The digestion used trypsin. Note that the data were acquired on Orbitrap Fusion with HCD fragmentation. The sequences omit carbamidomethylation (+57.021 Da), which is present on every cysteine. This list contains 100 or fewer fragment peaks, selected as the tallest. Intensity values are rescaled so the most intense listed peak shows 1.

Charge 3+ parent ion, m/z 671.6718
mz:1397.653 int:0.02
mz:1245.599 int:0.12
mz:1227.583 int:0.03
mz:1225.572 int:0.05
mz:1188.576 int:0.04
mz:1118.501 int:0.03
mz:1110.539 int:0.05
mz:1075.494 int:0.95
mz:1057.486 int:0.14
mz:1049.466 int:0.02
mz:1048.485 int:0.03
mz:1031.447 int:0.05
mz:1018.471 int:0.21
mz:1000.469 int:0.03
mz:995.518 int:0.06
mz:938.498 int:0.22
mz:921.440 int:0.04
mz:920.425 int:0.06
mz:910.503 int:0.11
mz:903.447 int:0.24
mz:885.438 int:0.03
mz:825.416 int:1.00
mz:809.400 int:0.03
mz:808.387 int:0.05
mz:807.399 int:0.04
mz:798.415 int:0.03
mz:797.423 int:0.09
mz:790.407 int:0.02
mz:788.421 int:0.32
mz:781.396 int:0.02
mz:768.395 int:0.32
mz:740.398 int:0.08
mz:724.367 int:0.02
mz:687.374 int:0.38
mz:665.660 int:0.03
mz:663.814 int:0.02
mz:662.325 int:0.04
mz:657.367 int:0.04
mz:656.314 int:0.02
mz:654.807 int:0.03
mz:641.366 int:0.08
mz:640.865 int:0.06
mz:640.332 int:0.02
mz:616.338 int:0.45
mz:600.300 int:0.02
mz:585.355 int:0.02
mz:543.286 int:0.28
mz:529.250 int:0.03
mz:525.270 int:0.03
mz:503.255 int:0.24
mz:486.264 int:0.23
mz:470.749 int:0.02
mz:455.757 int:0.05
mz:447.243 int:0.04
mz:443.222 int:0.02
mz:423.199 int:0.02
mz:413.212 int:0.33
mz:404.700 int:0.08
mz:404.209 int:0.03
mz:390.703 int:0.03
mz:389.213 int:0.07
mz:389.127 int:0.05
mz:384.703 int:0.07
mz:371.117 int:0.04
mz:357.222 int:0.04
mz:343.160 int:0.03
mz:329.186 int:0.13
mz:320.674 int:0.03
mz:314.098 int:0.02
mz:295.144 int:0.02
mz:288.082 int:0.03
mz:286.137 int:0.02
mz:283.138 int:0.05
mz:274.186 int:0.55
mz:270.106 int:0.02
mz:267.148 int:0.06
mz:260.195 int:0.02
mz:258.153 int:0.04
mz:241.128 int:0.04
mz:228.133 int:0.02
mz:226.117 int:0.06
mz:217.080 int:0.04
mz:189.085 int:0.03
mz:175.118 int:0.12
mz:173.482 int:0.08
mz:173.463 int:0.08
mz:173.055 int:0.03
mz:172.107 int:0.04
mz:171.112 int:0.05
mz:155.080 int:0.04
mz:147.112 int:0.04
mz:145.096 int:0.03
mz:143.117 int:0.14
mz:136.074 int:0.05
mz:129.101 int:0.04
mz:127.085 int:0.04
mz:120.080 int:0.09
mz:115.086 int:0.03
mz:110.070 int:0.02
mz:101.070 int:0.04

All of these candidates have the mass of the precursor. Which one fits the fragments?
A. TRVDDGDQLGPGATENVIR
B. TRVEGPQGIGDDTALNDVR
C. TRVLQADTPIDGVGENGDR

B, that is, TRVEGPQGIGDDTALNDVR. b and y ion matches: 6 for A, 28 for B and 3 for C.

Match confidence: 99%
Identified fragments:
101.070,imm. Q
127.085,internal GP-28
143.117,internal GI-28
155.080,internal GP
171.112,internal GI
173.055,internal GD
175.118,y1
189.085,internal DT-28
217.080,internal DT
226.117,internal PQ
228.133,internal LN
241.128,b2-17
258.153,b2
274.186,y2
283.138,internal GPQ
286.137,internal VEG
288.082,internal GDD
320.674,b6^2
343.160,internal LND
357.222,b3
384.703,b7^2
389.127,internal GDDT
389.213,y3
404.209,b8-18^2
404.700,b8-17^2
413.212,b8^2
443.222,y8-18^2
486.264,b4
503.255,y4
525.270,b5-18
529.250,y10-18^2
543.286,b5
616.338,y5
640.332,b6
654.807,b13-18^2
663.814,b13^2
665.660,prec-18^3
687.374,y6
740.398,a7
768.395,b7
788.421,y7
797.423,a8
807.399,b8-18
808.387,b8-17
825.416,b8
885.438,y8-18
903.447,y8
910.503,a9
938.498,b9
995.518,b10
1000.469,y9-18
1018.471,y9
1057.486,y10-18
1075.494,y10
1110.539,b11
1188.576,y11
1225.572,b12
1227.583,y12-18
1245.599,y12
1397.653,b14